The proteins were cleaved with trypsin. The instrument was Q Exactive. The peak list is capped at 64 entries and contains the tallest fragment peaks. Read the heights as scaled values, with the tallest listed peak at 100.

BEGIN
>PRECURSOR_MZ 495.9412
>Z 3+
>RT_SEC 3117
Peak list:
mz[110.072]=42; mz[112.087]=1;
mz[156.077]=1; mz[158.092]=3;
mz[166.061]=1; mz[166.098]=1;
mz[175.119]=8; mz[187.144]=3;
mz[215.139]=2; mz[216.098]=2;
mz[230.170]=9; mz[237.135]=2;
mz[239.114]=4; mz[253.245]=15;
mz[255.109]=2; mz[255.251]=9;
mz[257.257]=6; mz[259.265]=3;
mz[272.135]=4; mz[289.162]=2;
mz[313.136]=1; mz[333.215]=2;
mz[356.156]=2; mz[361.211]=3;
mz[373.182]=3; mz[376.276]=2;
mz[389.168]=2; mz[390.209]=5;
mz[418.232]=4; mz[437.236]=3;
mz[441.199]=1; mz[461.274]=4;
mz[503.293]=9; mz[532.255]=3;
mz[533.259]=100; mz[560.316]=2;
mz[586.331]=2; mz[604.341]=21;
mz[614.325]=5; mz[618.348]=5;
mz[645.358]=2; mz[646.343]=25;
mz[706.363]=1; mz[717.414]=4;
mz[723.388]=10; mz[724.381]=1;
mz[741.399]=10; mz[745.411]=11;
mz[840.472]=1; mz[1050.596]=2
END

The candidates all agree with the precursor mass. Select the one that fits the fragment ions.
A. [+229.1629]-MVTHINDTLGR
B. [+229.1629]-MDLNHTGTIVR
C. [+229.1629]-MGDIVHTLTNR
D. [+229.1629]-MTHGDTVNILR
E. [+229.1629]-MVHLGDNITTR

Best fit: C
How many b and y ions does each candidate match? 2 for A, 2 for B, 12 for C, 2 for D and 3 for E.

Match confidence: confident
Explained peaks:
H immonium	110.072
R-NH3 immonium	112.087
y1-NH3	158.092
y1	175.119
internal TL-CO	187.144
internal TL	215.139
internal TN	216.098
tag ion	230.170
internal VH	237.135
internal HT	239.114
y2-NH3	272.135
y2	289.162
a1	333.215
b1	361.211
y3-NH3	373.182
y3	390.209
b2	418.232
y4	503.293
b3	533.259
y5-H2O	586.331
y5	604.341
a4	618.348
b4	646.343
a5	717.414
y6-H2O	723.388
y6	741.399
b5	745.411
y7	840.472